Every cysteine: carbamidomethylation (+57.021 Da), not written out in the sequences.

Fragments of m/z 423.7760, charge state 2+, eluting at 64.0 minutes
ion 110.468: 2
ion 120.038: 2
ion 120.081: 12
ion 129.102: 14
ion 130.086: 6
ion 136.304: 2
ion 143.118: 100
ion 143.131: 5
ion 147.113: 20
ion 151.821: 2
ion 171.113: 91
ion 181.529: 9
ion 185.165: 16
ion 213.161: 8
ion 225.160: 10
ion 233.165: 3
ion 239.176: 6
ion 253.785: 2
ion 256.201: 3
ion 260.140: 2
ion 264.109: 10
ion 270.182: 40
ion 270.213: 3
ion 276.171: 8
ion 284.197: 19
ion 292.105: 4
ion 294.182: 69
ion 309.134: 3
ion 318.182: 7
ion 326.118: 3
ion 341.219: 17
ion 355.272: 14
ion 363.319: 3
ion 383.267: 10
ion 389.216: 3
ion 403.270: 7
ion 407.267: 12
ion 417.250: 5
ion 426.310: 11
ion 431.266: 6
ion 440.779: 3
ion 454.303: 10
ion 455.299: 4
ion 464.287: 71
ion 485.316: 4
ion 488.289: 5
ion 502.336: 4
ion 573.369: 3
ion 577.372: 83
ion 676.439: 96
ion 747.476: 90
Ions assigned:
| m/z | ion |
|---|---|
| 147.11 | y1 +K |
| 294.18 | y2 +F |
| 407.27 | y3 +L |
| 464.29 | y4 +G |
| 577.37 | y5 +L |
| 676.44 | y6 +V |
| 747.48 | y7 +A |
| 171.11 | b2 +VA |
| 270.18 | b3 +V |
| 383.27 | b4 +L |
| 129.10 | y1-H2O |
| 130.09 | y1-NH3 |
| 276.17 | y2-H2O |
| 143.12 | a2 |
| 355.27 | a4 |
| 185.17 | internal VL-CO |
| 213.16 | internal VL |
| 284.20 | internal AVL |
| 318.18 | internal GLF |
| 341.22 | internal AVLG |
| 431.27 | internal LGLF |
| 120.08 | imm. F |
Peptide: VAVLGLFK (high)
Elemental formula: C42H71N9O9 | Theoretical neutral mass: 845.5375 Da | Error: -0.0 ppm | Matched intensity: 86% | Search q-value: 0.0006

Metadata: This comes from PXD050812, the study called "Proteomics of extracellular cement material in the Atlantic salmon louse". The origin of the sample is Lepeophtheirus salmonis. Sample conditions: material: cement (egg string material); time: adult female; extract: SDS-PAGE gel band at 100 kDa. Protein cleavage by trypsin. MS instrument: Orbitrap Eclipse | fragmentation: HCD.